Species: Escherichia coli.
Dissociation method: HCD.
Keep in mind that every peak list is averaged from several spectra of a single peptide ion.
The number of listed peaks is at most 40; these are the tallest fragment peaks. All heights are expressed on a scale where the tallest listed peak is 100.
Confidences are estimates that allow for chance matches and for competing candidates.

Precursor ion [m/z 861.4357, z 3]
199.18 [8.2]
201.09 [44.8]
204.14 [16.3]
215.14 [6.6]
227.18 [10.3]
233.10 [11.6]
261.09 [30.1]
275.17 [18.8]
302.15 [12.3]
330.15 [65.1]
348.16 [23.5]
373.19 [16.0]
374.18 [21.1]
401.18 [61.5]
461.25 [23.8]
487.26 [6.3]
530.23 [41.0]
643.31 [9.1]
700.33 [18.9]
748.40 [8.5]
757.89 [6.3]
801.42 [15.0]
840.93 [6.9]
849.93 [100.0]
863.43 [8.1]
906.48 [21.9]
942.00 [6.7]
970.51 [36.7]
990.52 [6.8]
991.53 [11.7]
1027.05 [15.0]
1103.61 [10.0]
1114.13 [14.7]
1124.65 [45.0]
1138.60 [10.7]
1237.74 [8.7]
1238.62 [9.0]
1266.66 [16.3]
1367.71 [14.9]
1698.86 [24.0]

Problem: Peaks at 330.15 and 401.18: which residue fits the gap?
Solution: It works out to 71.03, which fits alanine (A) (residue mass 71.04).

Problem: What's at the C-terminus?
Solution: Lysine (K)

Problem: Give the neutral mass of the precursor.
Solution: 2581.285 Da. Working: subtract the proton mass 1.00728 from the m/z, then multiply by 3.

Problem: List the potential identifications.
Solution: Q[-17.0265]AFAELGALPSFTGAFKDSTVWAGK
Certainty: confident, 99%

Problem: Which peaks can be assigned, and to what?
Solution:
  201.09 int. AE
  204.14 y2
  275.17 y3
  302.15 a3
  330.15 b3
  348.16 int. FAE
  373.19 a4
  401.18 b4
  461.25 y4
  487.26 y9-H2O^2
  530.23 b5
  643.31 b6
  700.33 b7
  748.40 y7
  757.89 y14^2
  840.93 y16-H2O^2
  849.93 y16^2
  863.43 y8
  906.48 y17^2
  942.00 y18^2
  970.51 y19^2
  991.53 y9
  1027.05 y20^2
  1138.60 y10
  1266.66 y12
  1367.71 y13
  1698.86 y16

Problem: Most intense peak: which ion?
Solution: Ion y16^2 is the peak at m/z 849.93: the last 16 residues (PSFTGAFKDSTVWAGK), charge 2+.

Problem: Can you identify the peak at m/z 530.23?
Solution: m/z 530.23 = b5; the first 5 residues (QAFAE), charge 1+.

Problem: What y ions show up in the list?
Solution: y2, y3, y4, y7, y8, y9, y10, y12, y13, y14, y16, y17, y18, y19 and y20.